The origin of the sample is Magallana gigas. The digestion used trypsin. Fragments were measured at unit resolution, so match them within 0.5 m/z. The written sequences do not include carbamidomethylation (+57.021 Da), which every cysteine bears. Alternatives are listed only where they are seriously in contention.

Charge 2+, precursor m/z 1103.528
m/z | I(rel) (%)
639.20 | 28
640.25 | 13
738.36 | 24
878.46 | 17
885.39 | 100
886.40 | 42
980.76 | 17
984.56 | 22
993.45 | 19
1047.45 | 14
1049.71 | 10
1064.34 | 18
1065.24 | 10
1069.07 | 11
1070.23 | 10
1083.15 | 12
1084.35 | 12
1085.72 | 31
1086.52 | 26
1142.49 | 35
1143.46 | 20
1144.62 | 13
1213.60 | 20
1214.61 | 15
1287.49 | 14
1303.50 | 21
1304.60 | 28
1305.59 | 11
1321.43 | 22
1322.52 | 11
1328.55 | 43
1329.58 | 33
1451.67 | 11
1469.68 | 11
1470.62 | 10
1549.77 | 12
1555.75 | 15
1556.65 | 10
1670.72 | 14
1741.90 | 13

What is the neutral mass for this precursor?
By the relation M = (m/z − 1.00728) × 2, M is 2205.041 Da.

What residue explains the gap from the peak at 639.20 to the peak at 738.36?
Observed difference: 99.16. Matching residue: valine (V). Residue mass: 99.07.

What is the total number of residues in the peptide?
20 amino acid residues.

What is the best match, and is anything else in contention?
AMYVADNLDAGTVFVNTYNK (99%)

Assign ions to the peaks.
639.20 (y5), 640.25 (y5 isotope), 738.36 (y6), 878.46 (b8), 885.39 (y7), 886.40 (y7 isotope), 984.56 (y8), 993.45 (b9), 1047.45 (b10-NH3), 1064.34 (b10), 1065.24 (b10 isotope), 1085.72 (y9), 1086.52 (y9 isotope), 1142.49 (y10), 1143.46 (y10 isotope), 1213.60 (y11), 1214.61 (y11 isotope), 1303.50 (b13-H2O), 1304.60 (b13-NH3), 1305.59 (b13-NH3 isotope), 1321.43 (b13), 1322.52 (b13 isotope), 1328.55 (y12), 1329.58 (y12 isotope), 1451.67 (b14-NH3), 1549.77 (b15-H2O), 1555.75 (y14), 1556.65 (y14 isotope), 1670.72 (y15), 1741.90 (y16)